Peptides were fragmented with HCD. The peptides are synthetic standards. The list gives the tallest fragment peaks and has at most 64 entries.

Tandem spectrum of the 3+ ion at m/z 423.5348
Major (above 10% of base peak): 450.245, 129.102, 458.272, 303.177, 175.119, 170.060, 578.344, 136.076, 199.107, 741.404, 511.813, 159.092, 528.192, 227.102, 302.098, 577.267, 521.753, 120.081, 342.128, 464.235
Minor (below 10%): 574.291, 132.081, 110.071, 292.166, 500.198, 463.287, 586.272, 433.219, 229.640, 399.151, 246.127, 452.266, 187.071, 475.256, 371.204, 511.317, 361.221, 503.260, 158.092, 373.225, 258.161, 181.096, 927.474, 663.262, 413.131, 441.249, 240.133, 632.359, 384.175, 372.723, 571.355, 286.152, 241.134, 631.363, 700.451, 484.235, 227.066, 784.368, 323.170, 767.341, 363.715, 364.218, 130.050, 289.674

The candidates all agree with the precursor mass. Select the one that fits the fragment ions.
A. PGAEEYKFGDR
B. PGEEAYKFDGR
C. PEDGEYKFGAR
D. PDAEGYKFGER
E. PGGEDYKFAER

C

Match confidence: 99%
Assigned peaks:
120.081: immonium F
136.076: immonium Y
158.092: y1-NH3
175.119: y1
187.071: internal GE
199.107: a2
227.102: b2
286.152: y3-NH3
289.674: y5^2
292.166: internal YK
302.098: internal EDG
303.177: y3
342.128: b3
371.204: y6^2
399.151: b4
433.219: y4-NH3
450.245: y4
464.235: y8^2
500.198: a5
521.753: y9^2
528.192: b5
577.267: y10-H2O^2
578.344: y5
586.272: y10^2
741.404: y6
927.474: y8